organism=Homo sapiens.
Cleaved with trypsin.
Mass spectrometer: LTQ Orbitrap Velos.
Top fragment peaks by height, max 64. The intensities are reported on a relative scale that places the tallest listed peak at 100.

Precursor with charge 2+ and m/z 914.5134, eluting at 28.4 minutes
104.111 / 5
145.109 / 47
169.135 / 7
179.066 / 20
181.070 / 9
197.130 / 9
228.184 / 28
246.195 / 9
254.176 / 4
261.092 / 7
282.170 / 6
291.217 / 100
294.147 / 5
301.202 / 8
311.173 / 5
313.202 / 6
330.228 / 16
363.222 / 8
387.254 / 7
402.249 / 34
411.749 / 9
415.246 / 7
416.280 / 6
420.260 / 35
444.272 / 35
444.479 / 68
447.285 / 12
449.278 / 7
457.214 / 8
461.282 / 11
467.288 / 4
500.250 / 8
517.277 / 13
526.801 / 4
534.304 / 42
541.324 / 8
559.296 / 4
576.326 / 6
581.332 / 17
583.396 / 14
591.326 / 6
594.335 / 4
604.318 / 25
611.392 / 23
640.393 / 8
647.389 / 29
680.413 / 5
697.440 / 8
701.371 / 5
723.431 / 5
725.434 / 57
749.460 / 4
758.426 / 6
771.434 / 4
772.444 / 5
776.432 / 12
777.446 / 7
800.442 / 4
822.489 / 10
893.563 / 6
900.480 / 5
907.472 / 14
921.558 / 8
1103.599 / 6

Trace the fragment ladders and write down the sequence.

The precursor at m/z 914.5134 with charge 2+ has a neutral mass of 1827.012 Da.

y series from the C-terminal end, starting value H2O + H+ (19.018):
y1 291.217: +272.199 = K(+144.10)
y2 420.260: +129.043 = E
y3 534.304: +114.044 = N
y4 647.389: +113.085 = L/I
y5 776.432: +129.043 = E
y6 907.472: +131.040 = M
y8 1103.599: +196.127 = possibly P + V (order not shown)
The last y ion falls 724.42 short of MH+, which corresponds to a gap, left open

The b series is read from the N-terminus and starts from a proton (1.007):
b1 282.170: +281.163 = H with the terminal +144.10
b3 611.392: +329.222 = possibly G + K(+144.10) (order not shown)
b4 725.434: +114.042 = N
b5 822.489: +97.055 = P
b6 921.558: +99.069 = V

These steps get as far as [iTRAQ4plex]-H[329.222 Da]NPVMELNEK[iTRAQ4plex], leaving the gaps open. Mass does not tell L from I, so L stands for either.

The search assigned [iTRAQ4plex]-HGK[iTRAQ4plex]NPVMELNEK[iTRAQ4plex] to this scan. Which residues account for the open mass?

329.222 Da is GK[iTRAQ4plex], whose residues add up to 329.218.
Calculated mass 1827.004 Da; observed 1827.012 Da.

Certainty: secure, 99%
Fragment assignments: 145.11 is cleaved tag | 169.14 is int PV-CO | 197.13 is int PV | 254.18 is a1 | 261.09 is int ME | 282.17 is b1 | 291.22 is y1 | 311.17 is int NPV | 330.23 is int GK[iTRAQ4plex] | 402.25 is y2-H2O | 420.26 is y2 | 444.27 is int GK[iTRAQ4plex]N | 457.21 is int PVME | 461.28 is b6(2+) | 517.28 is y3-NH3 | 526.80 is b7(2+) | 534.30 is y3 | 541.32 is int GK[iTRAQ4plex]NP | 583.40 is a3 | 591.33 is b8(2+) | 611.39 is b3 | 647.39 is y4 | 697.44 is a4 | 725.43 is b4 | 758.43 is y5-H2O | 776.43 is y5 | 822.49 is b5 | 893.56 is a6 | 907.47 is y6 | 921.56 is b6 | 1103.60 is y8